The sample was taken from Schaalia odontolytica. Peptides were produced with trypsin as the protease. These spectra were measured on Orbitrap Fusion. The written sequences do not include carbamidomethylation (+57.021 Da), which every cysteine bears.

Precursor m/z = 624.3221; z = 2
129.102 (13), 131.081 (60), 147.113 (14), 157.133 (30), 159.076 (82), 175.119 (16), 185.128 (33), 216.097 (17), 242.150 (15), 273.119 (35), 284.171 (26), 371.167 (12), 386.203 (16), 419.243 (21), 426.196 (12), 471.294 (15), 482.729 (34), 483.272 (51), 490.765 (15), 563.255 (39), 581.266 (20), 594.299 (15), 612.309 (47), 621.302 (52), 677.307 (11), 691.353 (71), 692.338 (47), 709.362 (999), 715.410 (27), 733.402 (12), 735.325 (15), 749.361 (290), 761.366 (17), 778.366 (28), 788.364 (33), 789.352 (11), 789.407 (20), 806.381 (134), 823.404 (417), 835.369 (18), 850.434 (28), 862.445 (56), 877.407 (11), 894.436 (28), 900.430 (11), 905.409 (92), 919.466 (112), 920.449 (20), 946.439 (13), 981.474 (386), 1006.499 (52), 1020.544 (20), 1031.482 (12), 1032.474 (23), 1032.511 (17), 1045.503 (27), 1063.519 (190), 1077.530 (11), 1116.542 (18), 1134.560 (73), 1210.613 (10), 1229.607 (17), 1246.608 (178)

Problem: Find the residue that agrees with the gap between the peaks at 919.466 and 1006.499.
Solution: They sit 87.033 apart, and that matches serine (S) (residue mass 87.032).

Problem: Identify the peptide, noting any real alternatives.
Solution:
  LAGSGLGASDMLR (confidence 99%)

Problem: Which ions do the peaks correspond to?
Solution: 157.133 = a2, 175.119 = y1, 185.128 = b2, 216.097 = int AGS, 242.150 = b3, 273.119 = int AGSG, 386.203 = b5, 419.243 = y3, 621.302 = y5, 692.338 = y6, 749.361 = y7, 862.445 = y8, 919.466 = y9, 1006.499 = y10, 1045.503 = y11-H2O, 1063.519 = y11, 1116.542 = y12-H2O, 1134.560 = y12

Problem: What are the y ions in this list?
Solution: y1, y3, y5, y6, y7, y8, y9, y10, y11 and y12.

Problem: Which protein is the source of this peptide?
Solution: Holliday junction branch migration complex subunit RuvA (ruvA, A0A857A9R5), residues 184 to 196.